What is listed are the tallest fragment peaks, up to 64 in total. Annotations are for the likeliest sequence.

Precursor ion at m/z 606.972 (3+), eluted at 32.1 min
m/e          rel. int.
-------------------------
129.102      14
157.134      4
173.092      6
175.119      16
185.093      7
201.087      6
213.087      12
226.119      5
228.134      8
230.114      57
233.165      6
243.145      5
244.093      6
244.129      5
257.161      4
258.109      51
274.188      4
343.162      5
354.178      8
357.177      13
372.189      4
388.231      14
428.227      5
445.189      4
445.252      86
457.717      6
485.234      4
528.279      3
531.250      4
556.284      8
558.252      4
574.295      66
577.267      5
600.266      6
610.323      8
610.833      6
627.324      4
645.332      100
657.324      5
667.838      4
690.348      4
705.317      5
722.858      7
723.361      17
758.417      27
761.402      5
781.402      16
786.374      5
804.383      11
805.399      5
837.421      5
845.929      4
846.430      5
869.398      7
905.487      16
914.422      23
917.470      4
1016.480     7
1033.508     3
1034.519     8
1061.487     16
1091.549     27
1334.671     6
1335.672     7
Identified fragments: 175.119 is y1 +R, 274.188 is y2 +V, 388.231 is y4 +GG, 445.252 is y5 +G, 574.295 is y6 +E, 645.332 is y7 +A, 758.417 is y8 +L, 905.487 is y9 +F, 1034.519 is y10 +E, 1091.549 is y11 +G, 610.323 is y12++ +K, 1334.671 is y13 +D, 667.838 is y13++, 781.402 is y15++ +VQ, 845.929 is y16++ +E, 258.109 is b2 +[Carbamidomethyl]-AE, 357.177 is b3 +V, 485.234 is b4 +Q, 600.266 is b5 +D, 914.422 is b8 +KGE, 457.717 is b8++, 1061.487 is b9 +F, 531.250 is b9++, 257.161 is y2-NH3, 428.227 is y5-NH3, 556.284 is y6-H2O, 627.324 is y7-H2O, 722.858 is y14-H2O++, 723.361 is y14-NH3++, 230.114 is a2, 173.092 is int AE-CO, 201.087 is int AE, 228.134 is int VQ, 244.093 is int QD, 244.129 is int DK, 343.162 is int VQD, 372.189 is int QDK, 846.430 is y16++ iso1, 1335.672 is y13 iso1
Candidate: [Carbamidomethyl]-AEVQDKGEFLAEGGGVR, good, 85% / other, speculative, 15%
Modifications: carbamidomethylation on the N-terminus | Calculated monoisotopic mass: 1817.8908 Da | Intensity explained: 82% | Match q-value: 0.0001 | Neutral mass: 1817.894 Da

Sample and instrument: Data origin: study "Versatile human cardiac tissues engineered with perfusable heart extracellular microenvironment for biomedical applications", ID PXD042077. Origin (species): Sus scrofa domesticus. The sample: material: decellularized heart extracellular matrix hydrogel. enzyme=trypsin. These are HCD spectra acquired on Q Exactive HF.